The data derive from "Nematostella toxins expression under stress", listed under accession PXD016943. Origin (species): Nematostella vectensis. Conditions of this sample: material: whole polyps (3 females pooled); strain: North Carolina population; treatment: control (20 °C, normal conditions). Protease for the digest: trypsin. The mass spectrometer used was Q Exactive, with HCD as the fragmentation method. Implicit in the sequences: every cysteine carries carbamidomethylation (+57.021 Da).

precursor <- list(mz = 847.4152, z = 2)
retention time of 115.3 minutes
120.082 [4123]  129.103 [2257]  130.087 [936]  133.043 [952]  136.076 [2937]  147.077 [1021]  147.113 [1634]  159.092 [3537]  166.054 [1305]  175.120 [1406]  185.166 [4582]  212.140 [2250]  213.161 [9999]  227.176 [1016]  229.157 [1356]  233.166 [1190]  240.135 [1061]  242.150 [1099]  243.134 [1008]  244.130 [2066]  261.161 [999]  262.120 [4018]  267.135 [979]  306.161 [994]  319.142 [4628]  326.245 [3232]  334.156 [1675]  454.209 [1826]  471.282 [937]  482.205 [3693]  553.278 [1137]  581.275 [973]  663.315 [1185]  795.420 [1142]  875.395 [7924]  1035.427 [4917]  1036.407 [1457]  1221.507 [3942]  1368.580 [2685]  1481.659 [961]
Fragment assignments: 120.082: Imm-F | 129.103: y_1-H2O | 130.087: y_1-NH3 | 133.043: Imm-C(cam) | 147.113: y_1 | 159.092: Imm-W | 185.166: a_2 | 213.161: b_2 | 227.176: int LI | 233.166: int IF-CO | 243.134: int EI | 261.161: int IF | 306.161: int FW-CO | 326.245: b_3 | 334.156: int FW | 663.315: y_5 | 875.395: y_7 | 1035.427: y_8 | 1221.507: y_9 | 1368.580: y_10 | 1481.659: y_11
Hits:
* VLIFWCPDNCEIK (confidence 0.99)
Precursor mass error: +9.1 ppm
Matched intensity: 63%
Cleavages seen: 7 of 12
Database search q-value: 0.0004
Protein: ADF-H domain-containing protein (NEMVEDRAFT_v1g236923, A7S4X7)
Taxon: Nematostella vectensis
Termini: one end was not made by the enzyme